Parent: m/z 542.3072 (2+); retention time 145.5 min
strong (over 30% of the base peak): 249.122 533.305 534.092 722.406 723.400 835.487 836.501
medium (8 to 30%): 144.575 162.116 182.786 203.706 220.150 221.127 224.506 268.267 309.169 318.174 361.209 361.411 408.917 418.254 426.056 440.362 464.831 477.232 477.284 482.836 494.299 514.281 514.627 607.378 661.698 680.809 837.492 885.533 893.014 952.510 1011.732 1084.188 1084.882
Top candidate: FTIDIKSFL, 99%
Molecular formula: C53H82N10O14; Monoisotopic mass: 1082.6012 Da; Precursor mass error: -1.2 ppm; Cleavages seen: 5 of 8; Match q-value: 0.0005; Stretches of unproven order: F1-T2, K6-F8
Ion assignments:
mz,ion
835.487,y7
533.305,parent-H2O++
249.122,b2
722.406,y6
494.299,y4
221.127,a2
477.232,b4
607.378,y5
952.510,b8

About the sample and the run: Origin (species): Homo sapiens. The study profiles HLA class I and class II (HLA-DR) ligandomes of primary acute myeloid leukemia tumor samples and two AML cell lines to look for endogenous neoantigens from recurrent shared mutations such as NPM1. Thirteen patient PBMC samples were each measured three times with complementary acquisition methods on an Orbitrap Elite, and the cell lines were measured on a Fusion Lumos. Sample conditions: material: peripheral blood mononuclear cells; clinical group: acute myeloid leukemia; extract: HLA-bound peptides (immunoprecipitation). No protease was used to prepare these peptides. Which fragmentation method? CID.